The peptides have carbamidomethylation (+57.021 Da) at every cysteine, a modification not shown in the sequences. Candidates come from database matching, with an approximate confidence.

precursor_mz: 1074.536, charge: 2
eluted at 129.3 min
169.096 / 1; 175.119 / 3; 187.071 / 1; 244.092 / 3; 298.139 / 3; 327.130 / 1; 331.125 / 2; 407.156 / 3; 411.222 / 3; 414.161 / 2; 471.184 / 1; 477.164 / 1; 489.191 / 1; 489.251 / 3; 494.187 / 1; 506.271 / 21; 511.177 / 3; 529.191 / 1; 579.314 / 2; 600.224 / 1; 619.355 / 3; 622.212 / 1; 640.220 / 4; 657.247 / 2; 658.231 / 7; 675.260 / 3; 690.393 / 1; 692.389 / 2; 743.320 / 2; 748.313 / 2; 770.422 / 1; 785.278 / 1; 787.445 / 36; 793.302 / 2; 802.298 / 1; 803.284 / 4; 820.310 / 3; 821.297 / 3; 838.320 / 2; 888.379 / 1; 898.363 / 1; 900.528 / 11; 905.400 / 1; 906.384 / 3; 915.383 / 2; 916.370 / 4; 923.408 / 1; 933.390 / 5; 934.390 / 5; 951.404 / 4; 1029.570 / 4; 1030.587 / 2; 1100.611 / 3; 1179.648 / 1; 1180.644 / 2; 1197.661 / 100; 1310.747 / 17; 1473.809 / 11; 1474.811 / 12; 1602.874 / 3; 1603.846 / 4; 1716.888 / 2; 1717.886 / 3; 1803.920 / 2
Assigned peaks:
y1 +R 175.119
y4 +PSF 506.271
y5 +L 619.355
y6 +A 690.393
y7 +P 787.445
y8 +I 900.528
y9 +E 1029.570
y10 +A 1100.611
y11 +P 1197.661
y12 +L 1310.747
y13 +Y 1473.809
y15 +NE 1716.888
y16 +S 1803.920
b2 +GE 187.071
b3 +G 244.092
b7 675.260
b8 +Y 838.320
b9 +L 951.404
y7-NH3 770.422
y11-H2O 1179.648
y11-NH3 1180.644
b4-H2O 327.130
b5-H2O 414.161
b6-NH3 529.191
b7-H2O 657.247
b7-NH3 658.231
b8-H2O 820.310
b8-NH3 821.297
b9-H2O 933.390
a9 923.408
int. PA 169.096
int. PAE 298.139
int. SNE 331.125
int. NEY 407.156
int. LPAE 411.222
int. SNEY 494.187
int. PAEIPA 579.314
b9-H2O isotope 934.390
y13 isotope 1474.811
y15 isotope 1717.886
Proposed sequence: GEGTSNEYLPAEIPALPSFR
Estimated probability: 0.99
Not ruled out: nothing close
Modified residues: none | Elemental formula: C96H146N24O32 | Monoisotopic mass: 2147.0535 Da | Intensity explained: 85% | Taxon: Bdellovibrio bacteriovorus | Observed mass: 2147.057 Da

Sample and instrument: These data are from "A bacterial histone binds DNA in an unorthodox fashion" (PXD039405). Sample details: organism: Bdellovibrio bacteriovorus; material: cells; extract: whole cell extract; method: Q Exactive, HCD, 120 min gradient. Protease used: trypsin. Note that fragmentation was by HCD.